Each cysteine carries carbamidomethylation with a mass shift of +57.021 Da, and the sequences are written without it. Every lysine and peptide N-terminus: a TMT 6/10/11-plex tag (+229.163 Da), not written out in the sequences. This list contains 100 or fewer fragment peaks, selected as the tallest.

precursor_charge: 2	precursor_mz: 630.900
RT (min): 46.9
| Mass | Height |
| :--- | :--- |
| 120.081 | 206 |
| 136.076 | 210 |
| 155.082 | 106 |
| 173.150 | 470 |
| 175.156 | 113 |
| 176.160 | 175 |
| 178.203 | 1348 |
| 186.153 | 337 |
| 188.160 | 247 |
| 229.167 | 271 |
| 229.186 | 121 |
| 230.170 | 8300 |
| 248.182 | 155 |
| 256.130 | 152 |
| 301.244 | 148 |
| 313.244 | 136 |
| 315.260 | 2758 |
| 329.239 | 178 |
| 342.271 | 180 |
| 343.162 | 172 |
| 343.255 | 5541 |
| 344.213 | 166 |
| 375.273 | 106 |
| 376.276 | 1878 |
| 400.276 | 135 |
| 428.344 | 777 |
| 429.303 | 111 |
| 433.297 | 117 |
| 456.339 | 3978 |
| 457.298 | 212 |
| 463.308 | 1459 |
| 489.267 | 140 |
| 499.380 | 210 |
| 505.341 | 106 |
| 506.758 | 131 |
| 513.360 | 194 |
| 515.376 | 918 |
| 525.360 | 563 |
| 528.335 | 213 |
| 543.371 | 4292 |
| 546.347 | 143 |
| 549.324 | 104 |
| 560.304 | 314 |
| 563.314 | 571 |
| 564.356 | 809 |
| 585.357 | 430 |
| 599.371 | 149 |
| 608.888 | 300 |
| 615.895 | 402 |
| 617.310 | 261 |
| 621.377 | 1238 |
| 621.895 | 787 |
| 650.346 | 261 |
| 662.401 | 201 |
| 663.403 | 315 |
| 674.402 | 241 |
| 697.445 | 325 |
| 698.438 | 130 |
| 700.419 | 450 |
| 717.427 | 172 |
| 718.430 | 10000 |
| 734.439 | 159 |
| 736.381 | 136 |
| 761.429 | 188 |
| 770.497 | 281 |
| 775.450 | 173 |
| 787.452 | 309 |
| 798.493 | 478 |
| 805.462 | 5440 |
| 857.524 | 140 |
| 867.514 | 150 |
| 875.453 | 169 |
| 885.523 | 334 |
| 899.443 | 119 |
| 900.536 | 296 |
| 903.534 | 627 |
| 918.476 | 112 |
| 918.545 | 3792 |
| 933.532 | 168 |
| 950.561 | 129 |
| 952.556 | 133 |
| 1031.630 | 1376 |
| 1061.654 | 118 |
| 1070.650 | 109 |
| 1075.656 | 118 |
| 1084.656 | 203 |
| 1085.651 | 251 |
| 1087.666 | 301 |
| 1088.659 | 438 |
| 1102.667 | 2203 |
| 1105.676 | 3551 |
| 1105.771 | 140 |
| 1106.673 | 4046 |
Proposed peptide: LLSPGTSK
Est. probability: 99%
Modified residues: only the fixed ones | Molecular formula: C51[13C]8H103N11[15N]2O16 | Calculated monoisotopic mass: 1259.7855 Da | Share of listed intensity explained: 69% | Bonds covered: 7 of 7 | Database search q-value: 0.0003 | Protein's organism: Mus musculus | Precursor neutral mass: 1259.785 Da | Residues the ladder does not order: none
Annotation: 155.082 internal-PG; 230.170 tag ion; 256.130 internal-PGT; 315.260 a1; 343.162 internal-SPGT; 343.255 b1; 376.276 y1; 428.344 a2; 456.339 b2; 463.308 y2; 515.376 a3; 525.360 b3-H2O; 543.371 b3; 546.347 y3-H2O; 564.356 y3; 621.377 y4; 621.895 parent-H2O++; 697.445 b5; 700.419 y5-H2O; 718.430 y5; 770.497 a6; 787.452 y6-H2O; 798.493 b6; 805.462 y6; 857.524 a7; 867.514 b7-H2O; 885.523 b7; 900.536 y7-H2O; 918.545 y7

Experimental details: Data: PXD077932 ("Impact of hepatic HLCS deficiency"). The sample comes from Mus musculus. Experimental condition: run type: fraction series; material: liver; genotype: Hlcs floxed; time: 24 h fasted; tmt mix: eGFP-injected control and iCre-injected Hlcs liver knockout; fraction: 12. Protein digestion was performed with trypsin. MS/MS on Orbitrap Fusion Lumos, fragmentation by HCD.